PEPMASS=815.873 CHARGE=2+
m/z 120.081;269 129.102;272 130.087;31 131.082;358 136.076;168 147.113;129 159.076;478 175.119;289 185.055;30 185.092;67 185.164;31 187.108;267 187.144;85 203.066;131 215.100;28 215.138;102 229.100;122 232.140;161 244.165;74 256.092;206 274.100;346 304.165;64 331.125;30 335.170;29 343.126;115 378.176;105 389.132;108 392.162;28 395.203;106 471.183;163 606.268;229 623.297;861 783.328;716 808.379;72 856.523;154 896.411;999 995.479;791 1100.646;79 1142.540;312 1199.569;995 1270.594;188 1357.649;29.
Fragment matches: 175.12 -> y(1)+; 232.14 -> y(2)+; 395.20 -> y(3)+; 623.30 -> y(5)+; 783.33 -> y(6)+; 896.41 -> y(7)+; 995.48 -> y(8)+; 1142.54 -> y(9)+; 1199.57 -> y(10)+; 1357.65 -> y(12)+; 159.08 -> b(2)+; 274.10 -> b(3)+; 378.18 -> y(3)-NH3+; 606.27 -> y(5)-NH3+; 256.09 -> b(3)-H2O+; 343.13 -> b(4)-H2O+; 471.18 -> b(6)-H2O+; 131.08 -> a(2)+; 185.06 -> int DS-H2O; 203.07 -> int DS; 229.10 -> int PM; 304.17 -> int GFV; 331.13 -> int DSAG; 389.13 -> int C(cam)PM; 392.16 -> int PMY; 120.08 -> Imm-F; 136.08 -> Imm-Y
Best match: SADSAGFVLC(cam)PMYGR (near certain, 99%)
Calculated monoisotopic mass: 1629.7279 Da; Explained intensity: 84%; Bond coverage: 11 of 14; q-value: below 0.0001; Precursor neutral mass: 1629.731 Da; Residues whose order the peaks leave open: S1-A2, S4-A5, P11-M12

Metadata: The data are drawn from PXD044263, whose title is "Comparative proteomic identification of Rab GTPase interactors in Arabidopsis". The origin of the sample is Arabidopsis thaliana. Experimental condition: strain: Col-0; material: roots; treatment: naphthyl acetic acid; dose: 5 µM; time: 3 days after treatment (17 days growth); medium: 0.3x Murashige and Skoog, 1% sucrose, liquid; extract: anti-GFP co-immunoprecipitation of crosslinked microsomes. Enzymatic digestion was performed using trypsin. The instrument in this experiment was Q Exactive.